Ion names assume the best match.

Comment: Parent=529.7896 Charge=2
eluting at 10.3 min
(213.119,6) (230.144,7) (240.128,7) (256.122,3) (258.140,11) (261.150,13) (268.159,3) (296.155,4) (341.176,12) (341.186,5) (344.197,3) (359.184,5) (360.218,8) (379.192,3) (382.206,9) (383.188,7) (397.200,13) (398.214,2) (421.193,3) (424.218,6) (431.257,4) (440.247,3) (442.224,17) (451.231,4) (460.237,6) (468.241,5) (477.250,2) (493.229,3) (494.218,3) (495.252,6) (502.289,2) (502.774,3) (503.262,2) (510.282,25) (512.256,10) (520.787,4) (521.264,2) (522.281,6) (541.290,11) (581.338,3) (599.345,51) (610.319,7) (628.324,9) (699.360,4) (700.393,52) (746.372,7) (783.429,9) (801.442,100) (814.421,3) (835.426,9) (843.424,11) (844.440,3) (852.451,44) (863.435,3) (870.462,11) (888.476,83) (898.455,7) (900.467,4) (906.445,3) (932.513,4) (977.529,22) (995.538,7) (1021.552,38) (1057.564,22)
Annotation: a2 at 230.144, b2-18 at 240.128, b2 at 258.140, y2 at 261.150, b3-18 at 341.176, b3 at 359.184, y3 at 360.218, internal PAVN at 382.206, y4 at 431.257, b4-18 at 442.224, b4 at 460.237, p-18(2+) at 520.787, y6 at 599.345, b6-18 at 610.319, b6 at 628.324, b7 at 699.360, y7 at 700.393, y8-18 at 783.429, y8 at 801.442, y9-18 at 870.462, y9 at 888.476
Top hit: [+57.0215]-LSTTAPAVNK [80%]

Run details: The protease here was trypsin.